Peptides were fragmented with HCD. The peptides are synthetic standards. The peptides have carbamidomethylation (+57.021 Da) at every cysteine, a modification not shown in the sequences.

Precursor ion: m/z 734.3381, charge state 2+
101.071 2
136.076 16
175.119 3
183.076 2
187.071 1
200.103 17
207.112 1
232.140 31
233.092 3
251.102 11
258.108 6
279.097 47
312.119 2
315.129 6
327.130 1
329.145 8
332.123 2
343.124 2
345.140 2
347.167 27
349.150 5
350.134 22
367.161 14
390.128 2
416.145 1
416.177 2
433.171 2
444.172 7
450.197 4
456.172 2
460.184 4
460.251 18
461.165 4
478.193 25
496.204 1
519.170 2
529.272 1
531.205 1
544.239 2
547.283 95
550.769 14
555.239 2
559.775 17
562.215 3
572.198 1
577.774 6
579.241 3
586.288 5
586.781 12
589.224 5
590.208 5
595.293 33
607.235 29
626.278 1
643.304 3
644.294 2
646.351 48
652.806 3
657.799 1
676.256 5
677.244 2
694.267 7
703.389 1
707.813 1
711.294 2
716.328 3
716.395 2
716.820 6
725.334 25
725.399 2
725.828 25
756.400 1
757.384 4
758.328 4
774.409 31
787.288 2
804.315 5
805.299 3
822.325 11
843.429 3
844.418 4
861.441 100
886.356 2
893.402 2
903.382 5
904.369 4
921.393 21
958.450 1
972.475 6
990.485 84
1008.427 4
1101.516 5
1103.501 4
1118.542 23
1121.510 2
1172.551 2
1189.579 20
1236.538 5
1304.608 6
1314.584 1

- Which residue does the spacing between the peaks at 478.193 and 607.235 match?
  Observed 129.042, residue mass 129.043, matched to glutamate (E).

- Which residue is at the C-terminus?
  Arginine (R)

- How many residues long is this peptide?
  The peptide is 13 residues long.

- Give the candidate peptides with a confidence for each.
  YDAQESQVSLDGR, 0.99

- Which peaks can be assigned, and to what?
  101.071 is imm(Q), 136.076 is imm(Y), 175.119 is y1, 187.071 is int(DA), 200.103 is int(AQ), 232.140 is y2, 251.102 is a2, 258.108 is int(QE), 279.097 is b2, 315.129 is int(DAQ), 327.130 is int(QES-H2O), 329.145 is int(AQE), 332.123 is b3-H2O, 345.140 is int(QES), 347.167 is y3, 350.134 is b3, 416.177 is int(AQES), 444.172 is int(DAQE), 450.197 is a4, 460.184 is b4-H2O, 460.251 is y4, 461.165 is b4-NH3, 478.193 is b4, 529.272 is y5-H2O, 547.283 is y5, 550.769 is y10-H2O++, 559.775 is y10++, 579.241 is a5, 586.288 is y11-H2O++, 586.781 is y11-NH3++, 589.224 is b5-H2O, 590.208 is b5-NH3, 595.293 is y11++, 607.235 is b5, 644.294 is y12-NH3++, 646.351 is y6, 652.806 is y12++, 676.256 is b6-H2O, 677.244 is b6-NH3, 694.267 is b6, 725.334 is parent-H2O++, 725.828 is parent-NH3++, 756.400 is y7-H2O, 757.384 is y7-NH3, 774.409 is y7, 804.315 is b7-H2O, 805.299 is b7-NH3, 822.325 is b7, 843.429 is y8-H2O, 844.418 is y8-NH3, 861.441 is y8, 893.402 is a8, 903.382 is b8-H2O, 904.369 is b8-NH3, 921.393 is b8, 972.475 is y9-H2O, 990.485 is y9, 1008.427 is b9, 1101.516 is y10-NH3, 1103.501 is b10-H2O, 1118.542 is y10, 1121.510 is b10, 1172.551 is y11-NH3, 1189.579 is y11, 1236.538 is b11, 1304.608 is y12

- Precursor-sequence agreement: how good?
  Theoretical m/z = 734.3392, thus error = -1.4 ppm.